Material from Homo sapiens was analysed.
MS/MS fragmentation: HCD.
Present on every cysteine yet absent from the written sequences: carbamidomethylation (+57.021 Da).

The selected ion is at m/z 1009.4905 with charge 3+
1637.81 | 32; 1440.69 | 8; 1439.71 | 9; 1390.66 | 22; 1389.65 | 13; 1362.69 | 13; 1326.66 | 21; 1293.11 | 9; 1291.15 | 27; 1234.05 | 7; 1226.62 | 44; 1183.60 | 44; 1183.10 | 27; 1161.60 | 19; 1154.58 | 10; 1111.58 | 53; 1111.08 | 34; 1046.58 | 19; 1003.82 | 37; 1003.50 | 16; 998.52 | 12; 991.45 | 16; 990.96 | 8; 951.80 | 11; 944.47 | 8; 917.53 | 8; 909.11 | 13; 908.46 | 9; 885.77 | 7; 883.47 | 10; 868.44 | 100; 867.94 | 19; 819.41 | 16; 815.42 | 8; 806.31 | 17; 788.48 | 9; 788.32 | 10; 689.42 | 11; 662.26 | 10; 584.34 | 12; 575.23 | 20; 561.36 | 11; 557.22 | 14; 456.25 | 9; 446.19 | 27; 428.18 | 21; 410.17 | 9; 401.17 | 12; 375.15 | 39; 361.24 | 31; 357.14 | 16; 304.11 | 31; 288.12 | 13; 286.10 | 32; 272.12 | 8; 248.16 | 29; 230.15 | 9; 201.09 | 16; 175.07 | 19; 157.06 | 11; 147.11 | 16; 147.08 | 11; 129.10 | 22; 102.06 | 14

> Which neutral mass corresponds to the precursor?
(m/z − 1.00728) × 3 = 3025.450 Da.

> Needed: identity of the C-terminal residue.
K, lysine.

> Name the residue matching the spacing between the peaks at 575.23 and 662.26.
Delta = 87.03; match: serine (S) (residue mass 87.03).

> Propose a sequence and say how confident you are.
SSEAAESGSPETKKPTFMDEEVQSILTK
Match probability: 0.99

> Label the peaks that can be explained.
- imm(E), 102.06
- y1-H2O+, 129.10
- a2+, 147.08
- y1+, 147.11
- b2-H2O+, 157.06
- b2+, 175.07
- internal-EA, 201.09
- y2-H2O+, 230.15
- y2+, 248.16
- internal-EAA, 272.12
- b3-H2O+, 286.10
- internal-SEA, 288.12
- b3+, 304.11
- b4-H2O+, 357.14
- y3+, 361.24
- b4+, 375.15
- internal-EAAE, 401.17
- b5-H2O+, 428.18
- b5+, 446.19
- internal-PETK, 456.25
- b6-H2O+, 557.22
- y5+, 561.36
- b6+, 575.23
- internal-PETKK, 584.34
- b7+, 662.26
- y6+, 689.42
- b9-H2O+, 788.32
- y7+, 788.48
- b9+, 806.31
- y14++, 819.41
- y15++, 883.47
- y25+++, 908.46
- y8+, 917.53
- b19++, 990.96
- p-H2O+++, 1003.50
- p-NH3+++, 1003.82
- y9+, 1046.58
- y19++, 1111.08
- y19++ 13C, 1111.58
- y20++, 1154.58
- y10+, 1161.60
- y21++, 1183.10
- y21++ 13C, 1183.60
- y22++, 1226.62
- y23++, 1291.15
- y24++, 1326.66
- b14+, 1389.65
- b14+ 13C, 1390.66
- y12+, 1439.71
- b27++, 1440.69
- y14+, 1637.81